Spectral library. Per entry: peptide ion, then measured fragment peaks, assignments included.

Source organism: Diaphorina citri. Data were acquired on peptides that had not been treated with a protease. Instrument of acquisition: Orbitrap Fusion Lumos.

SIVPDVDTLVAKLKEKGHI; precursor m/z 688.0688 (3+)
110.071	3	immonium H
116.071	2	?
120.081	5	?
129.102	9	?
136.075	2	?
162.076	3	?
169.133	2	VP-CO internal
173.128	49	a2
185.092	3	PD-CO internal
197.128	2	VP internal
201.123	68	b2
213.086	8	PD internal
255.170	3	?
269.160	4	y2
300.191	10	b3
312.156	6	VPD internal
326.181	6	y3
427.182	8	PDVD internal
454.278	4	y4
510.221	2	?
528.225	3	?
544.644	2	?
544.976	3	?
550.214	3	?
550.644	6	?
565.304	2	y5-H2O
567.226	2	?
582.341	3	?
583.321	4	y5
588.340	39	y16^3+
613.315	2	?
621.364	4	y17^3+
621.697	6	y17^3+ M+1
623.301	3	?
641.315	5	PDVDTL internal
668.919	5	y12^2+
670.247	4	?
711.414	6	y6
712.406	3	?
719.425	2	?
726.433	7	y13^2+
740.379	4	?
767.929	2	?
775.967	15	y14^2+
811.421	3	?
816.461	11	?
824.497	6	y7
825.469	14	?
833.481	16	y15^2+
866.499	2	?
872.998	7	y16-H2O^2+
875.508	2	?
882.006	100	y16^2+
922.523	2	?
931.542	16	y17^2+
952.595	5	y8
1011.969	3	?
1023.632	11	y9
1052.595	2	?
1122.697	7	y10
1235.781	2	y11
1337.817	2	?
1437.841	2	?
1473.718	2	?
ID confidence: firm, 99%

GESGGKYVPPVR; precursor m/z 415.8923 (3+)
102.055	10	immonium E
110.072	9	?
116.071	5	?
120.081	6	?
127.087	4	?
129.102	100	?
130.087	5	?
136.076	11	immonium Y
141.066	15	?
141.102	4	?
143.118	5	?
147.113	6	?
155.082	6	?
156.076	5	?
159.077	18	a2
169.098	6	?
169.134	5	?
170.092	6	?
173.093	4	?
175.120	14	y1
183.150	4	?
186.124	14	y3^2+
187.072	12	b2
187.107	5	?
192.066	5	?
197.129	8	?
201.124	7	?
211.145	5	?
212.103	4	?
214.119	4	?
216.099	5	?
221.092	16	?
222.100	42	?
223.108	13	?
224.117	6	?
225.124	16	?
228.136	7	?
229.155	4	?
230.114	5	?
234.651	12	y4^2+
235.107	5	?
246.181	22	?
247.108	4	?
254.082	18	?
260.197	9	?
297.193	4	?
298.196	10	?
328.117	7	?
330.177	5	SGGK internal
331.126	7	b4
357.145	27	?
371.241	31	y3
371.302	7	?
440.263	9	?
451.268	8	y4-NH3
468.294	65	y4
475.226	4	?
493.241	6	?
502.320	4	?
567.363	10	y5
592.315	4	?
661.290	5	b7-H2O
679.304	13	b7
730.427	15	y6
ID confidence: firm, 99%

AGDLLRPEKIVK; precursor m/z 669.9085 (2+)
129.066	7	b2
129.102	95	y1-H2O
130.086	26	y1-NH3
141.102	10	?
147.113	69	y1
169.097	20	?
169.132	7	?
183.149	10	?
185.164	8	?
187.107	13	?
197.128	7	?
199.107	13	PE-CO internal
213.123	18	?
216.134	16	?
227.102	22	PE internal
228.170	15	y2-H2O
240.134	15	?
241.117	14	?
244.092	30	b3
246.181	92	y2
299.681	11	?
329.182	17	a4
355.197	13	PEK internal
357.174	14	b4
359.265	16	y3
412.256	11	?
480.244	8	?
487.361	10	y4
490.780	14	b9^2+
511.300	12	RPEK internal
533.326	30	?
538.318	46	b10-H2O^2+
540.314	16	?
547.322	68	b10^2+
548.367	33	y9^2+
567.351	11	PEKIV internal
580.349	7	?
582.858	46	?
596.856	58	b11^2+
605.863	16	?
608.186	10	?
620.353	8	?
624.382	16	?
626.362	44	b6
655.875	14	?
660.904	39	prec-H2O^2+
704.864	14	?
706.335	8	?
713.458	14	y6
723.452	13	?
737.472	10	?
766.443	9	?
836.536	11	?
852.456	39	b8
869.480	22	?
980.551	100	b9
982.647	7	y8
1065.641	38	a10
1075.627	12	b10-H2O
1079.623	8	?
1093.635	88	b10
1164.709	26	a11
1192.702	60	b11
1210.723	15	?
ID confidence: firm, 99%